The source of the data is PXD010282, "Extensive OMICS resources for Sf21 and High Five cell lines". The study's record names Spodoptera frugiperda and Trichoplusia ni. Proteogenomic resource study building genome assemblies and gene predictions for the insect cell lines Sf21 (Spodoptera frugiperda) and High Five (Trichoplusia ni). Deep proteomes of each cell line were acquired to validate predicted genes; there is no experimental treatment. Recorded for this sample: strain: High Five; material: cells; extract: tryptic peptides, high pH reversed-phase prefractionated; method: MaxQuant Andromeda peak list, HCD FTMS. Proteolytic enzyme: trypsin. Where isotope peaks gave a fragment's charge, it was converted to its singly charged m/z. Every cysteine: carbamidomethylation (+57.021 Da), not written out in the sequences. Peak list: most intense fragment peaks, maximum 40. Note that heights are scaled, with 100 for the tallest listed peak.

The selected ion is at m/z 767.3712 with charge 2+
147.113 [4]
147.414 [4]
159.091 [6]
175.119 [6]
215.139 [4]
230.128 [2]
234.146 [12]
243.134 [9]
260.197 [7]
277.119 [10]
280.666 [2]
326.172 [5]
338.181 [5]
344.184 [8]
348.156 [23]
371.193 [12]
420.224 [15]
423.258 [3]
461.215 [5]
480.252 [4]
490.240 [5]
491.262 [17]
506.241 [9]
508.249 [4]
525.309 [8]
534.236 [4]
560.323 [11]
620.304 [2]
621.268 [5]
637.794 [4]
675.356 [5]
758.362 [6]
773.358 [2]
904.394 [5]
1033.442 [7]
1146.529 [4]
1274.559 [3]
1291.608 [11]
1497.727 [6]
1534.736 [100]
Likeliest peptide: LEQIEMDDTQRR (confidence 99%)
PTMs: none; Monoisotopic mass: 1532.7253 Da; Explained intensity: 25%; Backbone bonds with an ion: 6 of 11; Order not fixed by the main ion series: L1-E2, I4-E5, M6-D7, T9-R11
Labelled peaks: 175.12 y(1); 215.14 a(2); 243.13 b(2); 371.19 b(3); 461.22 y(7)^2; 560.32 y(4); 637.79 y(10)-NH3^2; 675.36 y(5); 758.36 prec-H2O^2; 773.36 y(6)-NH3; 904.39 y(7)-NH3; 1033.44 y(8)-NH3; 1146.53 y(9)-NH3; 1291.61 y(10)